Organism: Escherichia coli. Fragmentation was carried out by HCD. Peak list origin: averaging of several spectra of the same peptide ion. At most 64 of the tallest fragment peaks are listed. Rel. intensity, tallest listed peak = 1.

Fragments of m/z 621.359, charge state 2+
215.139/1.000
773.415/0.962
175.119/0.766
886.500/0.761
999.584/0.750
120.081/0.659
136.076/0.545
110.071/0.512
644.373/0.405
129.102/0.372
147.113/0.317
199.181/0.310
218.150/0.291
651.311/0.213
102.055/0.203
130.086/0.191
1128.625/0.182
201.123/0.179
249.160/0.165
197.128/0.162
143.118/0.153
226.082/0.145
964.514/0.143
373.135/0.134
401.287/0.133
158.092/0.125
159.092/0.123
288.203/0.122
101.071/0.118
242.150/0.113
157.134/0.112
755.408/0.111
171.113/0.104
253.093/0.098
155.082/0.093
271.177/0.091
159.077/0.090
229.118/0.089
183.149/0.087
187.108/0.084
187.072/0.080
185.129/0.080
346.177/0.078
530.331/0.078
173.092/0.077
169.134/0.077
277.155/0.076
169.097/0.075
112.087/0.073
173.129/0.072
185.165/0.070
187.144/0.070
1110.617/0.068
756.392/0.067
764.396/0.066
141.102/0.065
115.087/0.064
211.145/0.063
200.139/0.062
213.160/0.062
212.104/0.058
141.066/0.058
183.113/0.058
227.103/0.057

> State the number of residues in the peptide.
Its length is 10 residues.

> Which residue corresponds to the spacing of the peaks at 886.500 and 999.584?
Observed difference: 113.084. Matching residue: leucine or isoleucine (L/I). Residue mass: 113.084.

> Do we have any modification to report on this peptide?
None to report.

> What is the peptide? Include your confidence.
{"LELIENEILR": 0.99}

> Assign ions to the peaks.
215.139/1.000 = a2
773.415/0.962 = y6
175.119/0.766 = y1
886.500/0.761 = y7
999.584/0.750 = y8
120.081/0.659 = unassigned
136.076/0.545 = unassigned
110.071/0.512 = unassigned
644.373/0.405 = y5
129.102/0.372 = unassigned
147.113/0.317 = unassigned
199.181/0.310 = unassigned
218.150/0.291 = unassigned
651.311/0.213 = unassigned
102.055/0.203 = immonium E
130.086/0.191 = unassigned
1128.625/0.182 = y9
201.123/0.179 = unassigned
249.160/0.165 = unassigned
197.128/0.162 = unassigned
143.118/0.153 = unassigned
226.082/0.145 = unassigned
964.514/0.143 = unassigned
373.135/0.134 = int(ENE)
401.287/0.133 = y3
158.092/0.125 = y1-NH3
159.092/0.123 = unassigned
288.203/0.122 = y2
101.071/0.118 = unassigned
242.150/0.113 = unassigned
157.134/0.112 = unassigned
755.408/0.111 = y6-H2O
171.113/0.104 = unassigned
253.093/0.098 = unassigned
155.082/0.093 = unassigned
271.177/0.091 = y2-NH3
159.077/0.090 = unassigned
229.118/0.089 = unassigned
183.149/0.087 = unassigned
187.108/0.084 = unassigned
187.072/0.080 = unassigned
185.129/0.080 = unassigned
346.177/0.078 = unassigned
530.331/0.078 = y4
173.092/0.077 = unassigned
169.134/0.077 = unassigned
277.155/0.076 = unassigned
169.097/0.075 = unassigned
112.087/0.073 = immonium R-NH3
173.129/0.072 = unassigned
185.165/0.070 = unassigned
187.144/0.070 = unassigned
1110.617/0.068 = y9-H2O
756.392/0.067 = y6-NH3
764.396/0.066 = unassigned
141.102/0.065 = unassigned
115.087/0.064 = unassigned
211.145/0.063 = unassigned
200.139/0.062 = unassigned
213.160/0.062 = unassigned
212.104/0.058 = unassigned
141.066/0.058 = unassigned
183.113/0.058 = unassigned
227.103/0.057 = unassigned

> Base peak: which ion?
The annotation at m/z 215.139 is a2, which stands for the first 2 residues (LE), charge 1+, minus CO.

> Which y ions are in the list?
y1, y2, y3, y4, y5, y6, y7, y8 and y9.